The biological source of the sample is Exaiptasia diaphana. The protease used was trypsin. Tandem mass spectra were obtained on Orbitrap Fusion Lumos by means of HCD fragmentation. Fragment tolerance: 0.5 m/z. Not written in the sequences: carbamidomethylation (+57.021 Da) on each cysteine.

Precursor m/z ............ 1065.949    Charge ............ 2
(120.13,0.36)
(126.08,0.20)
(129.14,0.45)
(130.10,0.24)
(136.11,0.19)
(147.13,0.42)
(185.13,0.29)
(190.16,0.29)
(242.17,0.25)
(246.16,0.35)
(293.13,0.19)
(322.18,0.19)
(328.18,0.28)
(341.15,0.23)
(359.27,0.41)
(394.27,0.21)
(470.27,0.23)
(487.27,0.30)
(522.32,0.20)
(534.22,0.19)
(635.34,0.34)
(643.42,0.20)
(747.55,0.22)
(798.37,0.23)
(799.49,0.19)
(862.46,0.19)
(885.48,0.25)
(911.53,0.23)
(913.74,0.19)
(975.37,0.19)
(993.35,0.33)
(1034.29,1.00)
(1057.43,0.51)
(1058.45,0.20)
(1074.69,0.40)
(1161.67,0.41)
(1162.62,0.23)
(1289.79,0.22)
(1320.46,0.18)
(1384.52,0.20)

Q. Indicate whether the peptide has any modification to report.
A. Yes, the peptide has acetylation on the N-terminus and oxidation on M1.

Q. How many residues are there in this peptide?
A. It has 17 residues.

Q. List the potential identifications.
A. (+42.01)-M(+15.99)DCCGCKSPDDFLQLVK
Estimated confidence: 99%

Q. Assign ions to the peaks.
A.
- 147.13: y1
- 246.16: y2
- 359.27: y3
- 487.27: y4
- 747.55: y6
- 862.46: y7
- 1074.69: y9
- 1161.67: y10
- 1289.79: y11
- 190.16: b1
- 635.34: b10(2+)
- 1384.52: b11
- 129.14: y1-H2O
- 470.27: y4-NH3
- 120.13: imm(F)
- 1162.62: y10 iso1

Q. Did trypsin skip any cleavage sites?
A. 1, on the C-terminal side of K7.